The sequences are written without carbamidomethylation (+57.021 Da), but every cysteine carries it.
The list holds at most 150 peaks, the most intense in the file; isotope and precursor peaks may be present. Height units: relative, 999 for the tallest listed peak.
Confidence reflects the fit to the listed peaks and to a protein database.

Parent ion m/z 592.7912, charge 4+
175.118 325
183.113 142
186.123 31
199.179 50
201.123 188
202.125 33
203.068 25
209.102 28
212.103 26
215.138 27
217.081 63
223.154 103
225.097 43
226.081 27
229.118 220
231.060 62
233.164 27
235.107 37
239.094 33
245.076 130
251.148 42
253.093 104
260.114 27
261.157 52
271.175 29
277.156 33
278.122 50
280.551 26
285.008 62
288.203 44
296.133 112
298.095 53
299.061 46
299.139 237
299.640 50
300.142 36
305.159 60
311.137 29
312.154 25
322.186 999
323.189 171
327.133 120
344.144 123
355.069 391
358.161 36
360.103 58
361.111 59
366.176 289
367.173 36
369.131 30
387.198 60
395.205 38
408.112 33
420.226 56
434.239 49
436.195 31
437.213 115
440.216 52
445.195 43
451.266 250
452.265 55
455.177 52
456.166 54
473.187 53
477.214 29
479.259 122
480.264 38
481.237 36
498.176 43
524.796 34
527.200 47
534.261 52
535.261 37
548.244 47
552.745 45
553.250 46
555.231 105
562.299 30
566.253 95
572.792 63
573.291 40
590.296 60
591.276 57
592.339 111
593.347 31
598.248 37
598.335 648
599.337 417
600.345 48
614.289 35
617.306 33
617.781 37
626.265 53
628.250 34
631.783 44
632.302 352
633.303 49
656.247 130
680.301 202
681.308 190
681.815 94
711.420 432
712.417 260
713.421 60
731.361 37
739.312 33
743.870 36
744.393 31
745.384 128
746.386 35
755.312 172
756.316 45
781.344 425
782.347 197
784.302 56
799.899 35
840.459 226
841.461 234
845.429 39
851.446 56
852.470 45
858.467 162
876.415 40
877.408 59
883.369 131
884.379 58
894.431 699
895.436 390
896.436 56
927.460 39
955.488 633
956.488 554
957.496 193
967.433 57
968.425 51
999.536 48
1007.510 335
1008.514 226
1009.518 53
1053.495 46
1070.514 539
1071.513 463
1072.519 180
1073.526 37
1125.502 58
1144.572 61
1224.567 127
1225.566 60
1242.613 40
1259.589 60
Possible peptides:
  VSAHCAEQLLDHIITNEDFR | confident
Elemental formula: C101H158N30O34S
Precursor error: +3.4 ppm
Cleavages seen: 15 of 19
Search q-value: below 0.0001
Observed mass: 2367.136 Da
Stretches of unproven order: V1-H4
Fragment ions:
* 175.118 = y1+
* 322.186 = y2+
* 437.213 = y3+
* 566.253 = y4+
* 680.301 = y5+
* 781.344 = y6+
* 894.431 = y7+
* 1007.510 = y8+
* 1144.572 = y9+
* 572.792 = y9++
* 1259.589 = y10+
* 395.205 = b4+
* 555.231 = b5+
* 278.122 = b5++
* 626.265 = b6+
* 755.312 = b7+
* 883.369 = b8+
* 1224.567 = b11+
* 305.159 = y2-NH3+
* 548.244 = y4-H2O+
* 876.415 = y7-H2O+
* 877.408 = y7-NH3+
* 296.133 = internal SAH
* 366.176 = internal LDH
* 369.131 = internal AHC
* 456.166 = internal SAHC
* 479.259 = internal LLDH
* 498.176 = internal HCAE
* 323.189 = y2+ M+1
* 480.264 = internal LLDH M+1
* 573.291 = y9++ M+1
* 756.316 = b7+ M+1
* 782.347 = y6+ M+1
* 884.379 = b8+ M+1
* 895.436 = y7+ M+1
* 896.436 = y7+ M+2
* 1008.514 = y8+ M+1
* 1009.518 = y8+ M+2
* 1225.566 = b11+ M+1

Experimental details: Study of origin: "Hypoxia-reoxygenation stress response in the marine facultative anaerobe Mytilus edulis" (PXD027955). Sample from Mytilus edulis. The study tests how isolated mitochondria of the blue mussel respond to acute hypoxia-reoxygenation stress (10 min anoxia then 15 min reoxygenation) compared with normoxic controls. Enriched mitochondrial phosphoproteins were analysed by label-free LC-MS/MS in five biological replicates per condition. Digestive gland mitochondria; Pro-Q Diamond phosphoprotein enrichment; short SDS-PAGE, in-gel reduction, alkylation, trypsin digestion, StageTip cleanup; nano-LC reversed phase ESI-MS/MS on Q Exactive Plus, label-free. Conditions of this sample: material: digestive gland mitochondria; extract: phosphoprotein enrichment; treatment: normoxic control. Proteolytic enzyme: trypsin.